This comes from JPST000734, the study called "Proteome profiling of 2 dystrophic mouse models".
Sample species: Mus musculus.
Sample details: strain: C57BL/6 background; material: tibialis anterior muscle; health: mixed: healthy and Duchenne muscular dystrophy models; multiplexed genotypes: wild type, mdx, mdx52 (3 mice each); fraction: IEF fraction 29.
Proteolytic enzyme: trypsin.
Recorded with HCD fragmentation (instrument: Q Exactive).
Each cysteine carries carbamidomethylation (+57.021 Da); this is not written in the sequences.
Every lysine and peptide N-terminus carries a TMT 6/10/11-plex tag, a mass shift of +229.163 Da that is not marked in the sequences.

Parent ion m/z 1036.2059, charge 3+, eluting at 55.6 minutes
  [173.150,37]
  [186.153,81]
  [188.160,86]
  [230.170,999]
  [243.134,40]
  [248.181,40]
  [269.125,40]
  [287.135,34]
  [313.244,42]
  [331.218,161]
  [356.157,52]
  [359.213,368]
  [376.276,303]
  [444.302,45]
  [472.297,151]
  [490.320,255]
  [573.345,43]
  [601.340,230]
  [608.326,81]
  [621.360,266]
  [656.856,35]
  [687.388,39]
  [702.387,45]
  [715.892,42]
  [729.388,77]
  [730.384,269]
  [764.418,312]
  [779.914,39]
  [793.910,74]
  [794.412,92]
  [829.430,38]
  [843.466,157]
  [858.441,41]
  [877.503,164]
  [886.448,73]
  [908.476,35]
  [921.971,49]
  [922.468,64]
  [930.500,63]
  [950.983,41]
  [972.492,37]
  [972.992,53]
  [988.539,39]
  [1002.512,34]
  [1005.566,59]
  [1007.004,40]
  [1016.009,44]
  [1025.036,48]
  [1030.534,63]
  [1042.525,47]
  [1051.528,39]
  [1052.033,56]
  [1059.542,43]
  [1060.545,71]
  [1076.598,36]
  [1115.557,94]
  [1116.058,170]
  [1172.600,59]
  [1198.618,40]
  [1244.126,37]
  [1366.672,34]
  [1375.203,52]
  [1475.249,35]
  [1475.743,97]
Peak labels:
mz,ion
230.170,whole tag
243.134,internal LE
269.125,internal SAQ-H2O
287.135,internal SAQ
331.218,a1
359.213,b1
376.276,y1
444.302,a2
472.297,b2
490.320,y2
573.345,a3
601.340,b3
608.326,b8++
621.360,y3
702.387,a4
729.388,b10++
730.384,b4
764.418,y4
793.910,b11++
794.412,b11++ 13C
829.430,b12++
843.466,b5
877.503,y5
886.448,b14++
921.971,b15++
922.468,b15++ 13C
930.500,b6
972.492,b16++
972.992,b16++ 13C
988.539,y6-NH3
1005.566,y6
1007.004,b17-H2O++
1016.009,b17++
1030.534,prec-NH3+++
1042.525,b18-H2O++
1051.528,b18++
1052.033,b18++ 13C
1059.542,b7
1076.598,y7
1115.557,b19++
1116.058,b19++ 13C
1198.618,b8-NH3
Candidate sequences: {"ELEEISERLEEAGGATSAQIE(me)MNK": "90%"}
Intensity explained: 83%; Measured neutral mass: 3105.596 Da; Residues whose order the peaks leave open: L9-E10